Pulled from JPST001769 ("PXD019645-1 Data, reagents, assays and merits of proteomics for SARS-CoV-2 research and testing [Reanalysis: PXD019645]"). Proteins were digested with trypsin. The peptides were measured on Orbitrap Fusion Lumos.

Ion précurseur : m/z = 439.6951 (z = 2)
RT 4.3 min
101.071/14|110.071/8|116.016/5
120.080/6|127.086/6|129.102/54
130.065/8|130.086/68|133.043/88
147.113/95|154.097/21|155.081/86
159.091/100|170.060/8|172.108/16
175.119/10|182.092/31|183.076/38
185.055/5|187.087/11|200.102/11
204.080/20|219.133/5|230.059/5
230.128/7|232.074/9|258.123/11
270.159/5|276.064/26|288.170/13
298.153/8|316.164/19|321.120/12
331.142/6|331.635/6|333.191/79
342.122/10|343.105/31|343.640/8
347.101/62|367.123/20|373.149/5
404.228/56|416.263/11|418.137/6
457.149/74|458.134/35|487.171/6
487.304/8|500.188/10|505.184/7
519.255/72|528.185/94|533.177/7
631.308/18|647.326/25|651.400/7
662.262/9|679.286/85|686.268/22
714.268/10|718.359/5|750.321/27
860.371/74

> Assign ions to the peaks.
- imm(W), 159.091
- y(1), 147.113
- b(5)-H2O, 528.185
- imm(C(cam)), 133.043
- y(5), 679.286
- y(2), 333.191
- b(4)-H2O, 457.149
- y(4), 519.255
- y(1)-NH3, 130.086
- internal-AC[Carbamidomethyl]D, 347.101
- y(3), 404.228
- y(1)-H2O, 129.102
- b(2)-NH3, 183.076
- b(4)-NH3, 458.134
- b(2)-H2O, 182.092
- b(3)-NH3, 343.105
- y(6), 750.321
- internal-C[Carbamidomethyl]D, 276.064
- internal-AC[Carbamidomethyl]-CO, 204.080
- y(2)-NH3, 316.164
- a(2), 172.108
- a(1), 101.071
- internal-AW, 258.123
- b(2), 200.102
- b(6)-H2O, 714.268
- b(3)-H2O, 342.122
- y(5)-NH3, 662.262
- internal-AC[Carbamidomethyl], 232.074
- internal-C[Carbamidomethyl]DAW, 533.177
- internal-AW-CO, 230.128
- y(5)-H2O(2+), 331.142
- y(5)-NH3(2+), 331.635
- internal-AC[Carbamidomethyl]DA, 418.137
- internal-DAW, 373.149

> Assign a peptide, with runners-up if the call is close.
QAC[Carbamidomethyl]DAWK (0.99)

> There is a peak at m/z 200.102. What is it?
m/z 200.102 = b(2); the first 2 residues (QA), charge 1+.

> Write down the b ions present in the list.
b2.

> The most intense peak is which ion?
The peak at m/z 159.091 is the ion imm(W), which here means the immonium ion of tryptophan.